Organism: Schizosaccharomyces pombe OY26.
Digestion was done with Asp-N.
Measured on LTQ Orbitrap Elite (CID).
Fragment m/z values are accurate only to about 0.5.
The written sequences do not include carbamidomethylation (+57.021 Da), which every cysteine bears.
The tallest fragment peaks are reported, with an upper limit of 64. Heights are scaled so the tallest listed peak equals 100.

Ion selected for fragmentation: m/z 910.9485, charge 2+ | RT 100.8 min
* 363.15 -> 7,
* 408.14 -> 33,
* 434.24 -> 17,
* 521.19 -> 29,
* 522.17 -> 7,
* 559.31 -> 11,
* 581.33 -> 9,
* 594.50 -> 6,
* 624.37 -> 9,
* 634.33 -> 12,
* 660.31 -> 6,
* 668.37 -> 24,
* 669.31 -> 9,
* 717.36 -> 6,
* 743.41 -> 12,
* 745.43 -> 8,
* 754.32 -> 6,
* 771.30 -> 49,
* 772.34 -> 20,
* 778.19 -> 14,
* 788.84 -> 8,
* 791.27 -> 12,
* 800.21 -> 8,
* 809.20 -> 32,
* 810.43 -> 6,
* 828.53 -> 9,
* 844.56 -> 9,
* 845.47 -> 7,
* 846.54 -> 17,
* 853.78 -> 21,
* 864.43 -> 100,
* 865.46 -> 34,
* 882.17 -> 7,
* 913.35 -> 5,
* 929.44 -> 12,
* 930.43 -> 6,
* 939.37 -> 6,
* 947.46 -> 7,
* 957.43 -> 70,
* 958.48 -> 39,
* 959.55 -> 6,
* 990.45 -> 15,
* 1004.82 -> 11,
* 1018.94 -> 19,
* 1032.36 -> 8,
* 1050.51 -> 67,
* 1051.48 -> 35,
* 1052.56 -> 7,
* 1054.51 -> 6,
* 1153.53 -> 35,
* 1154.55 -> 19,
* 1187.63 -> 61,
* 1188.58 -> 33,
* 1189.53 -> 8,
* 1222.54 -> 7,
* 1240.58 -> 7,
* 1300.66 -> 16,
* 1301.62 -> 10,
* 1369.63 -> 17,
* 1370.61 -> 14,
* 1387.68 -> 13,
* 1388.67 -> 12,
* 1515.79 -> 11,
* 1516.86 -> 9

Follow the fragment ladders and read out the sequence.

The precursor ion (m/z 910.9485, charge 2+) has a neutral mass of 1819.882 Da.

Beginning at water plus a proton (19.018), read the y ions from the C-terminus:
y ion 434.24: +415.22 = an unassigned stretch
y ion 581.33: +147.09 = F
y ion 668.37: +87.04 = S
y ion 864.43: +196.06 = possibly P + V (order not shown)
y ion 1050.51: +186.08 = W
y ion 1187.63: +137.12 = H
y ion 1300.66: +113.03 = L/I
Last y -> MH+ (whole peptide): 520.23 = an unassigned stretch

b series, read from the N-terminus, starting from a proton (1.007):
b ion 408.14: +407.13 = an unassigned stretch
b ion 521.19: +113.05 = L/I
b ion 634.33: +113.14 = L/I
b ion 771.30: +136.97 = H
b ion 957.43: +186.13 = W
b ion 1054.51: +97.08 = P
b ion 1153.53: +99.02 = V
b ion 1240.58: +87.05 = S
b ion 1387.68: +147.10 = F
b ion 1515.79: +128.11 = K/Q
From the last b ion up to MH+ less water: 287.09 = possibly M + R, or T + W (order not shown)

From these steps alone: <gap 407.13>LLHWPVSF(K/Q)<gap 287.09>. L stands for leucine or isoleucine, which have the same mass.

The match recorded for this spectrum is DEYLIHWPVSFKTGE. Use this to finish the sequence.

Gap 407.13 -> DEY (407.133)
Gap 287.09 -> TGE (287.112)
The whole peptide comes to 1819.878 Da, against 1819.882 measured.

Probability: 0.99
Ions assigned:
mz,ion
864.43,y8
957.43,b7
1050.51,y9
1187.63,y10
771.30,b6
958.48,b7 13C
1153.53,b9
1051.48,y9 13C
865.46,y8 13C
408.14,b3
1188.58,y10 13C
809.20,b13^2
521.19,b4
668.37,y6
772.34,b6 13C
1154.55,b9 13C
1369.63,b11-H2O
434.24,y4
1300.66,y11
1370.61,b11-H2O 13C
1387.68,b11
929.44,a7
634.33,b5
1388.67,b11 13C
743.41,a6
1515.79,b12
1301.62,y11 13C
844.56,y14-H2O^2
1516.86,b12 13C
669.31,y6 13C
581.33,y5
788.84,y13^2
1032.36,y9-H2O
1240.58,b10
522.17,b4 13C
1222.54,b10-H2O
594.50,y10^2
939.37,b7-H2O
754.32,b6-NH3
1054.51,b8